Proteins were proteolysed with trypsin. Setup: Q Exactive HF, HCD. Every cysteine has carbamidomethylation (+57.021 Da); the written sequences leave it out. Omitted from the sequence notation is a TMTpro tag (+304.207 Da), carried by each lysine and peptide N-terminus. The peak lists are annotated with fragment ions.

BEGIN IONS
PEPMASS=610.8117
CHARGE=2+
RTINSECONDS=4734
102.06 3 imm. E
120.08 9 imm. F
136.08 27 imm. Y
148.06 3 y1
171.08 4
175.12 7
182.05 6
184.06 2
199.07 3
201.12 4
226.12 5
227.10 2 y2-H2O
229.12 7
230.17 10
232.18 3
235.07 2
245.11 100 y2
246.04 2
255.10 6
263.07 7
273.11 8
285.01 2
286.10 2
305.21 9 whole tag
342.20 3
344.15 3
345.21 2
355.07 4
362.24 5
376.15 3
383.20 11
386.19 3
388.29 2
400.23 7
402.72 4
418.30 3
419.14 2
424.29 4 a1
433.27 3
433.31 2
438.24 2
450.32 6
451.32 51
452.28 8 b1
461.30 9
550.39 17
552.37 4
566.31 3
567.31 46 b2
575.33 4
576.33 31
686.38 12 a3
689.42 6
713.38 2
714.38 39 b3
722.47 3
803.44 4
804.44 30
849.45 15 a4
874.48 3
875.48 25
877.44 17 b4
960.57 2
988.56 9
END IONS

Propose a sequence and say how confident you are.
  FDFYVPE 98%

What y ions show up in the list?
y1 and y2.

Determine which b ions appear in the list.
b1, b2, b3 and b4.

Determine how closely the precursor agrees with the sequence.
The calculated m/z equals 610.8116; accordingly, the error equals +0.2 ppm.

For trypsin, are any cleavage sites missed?
There are none.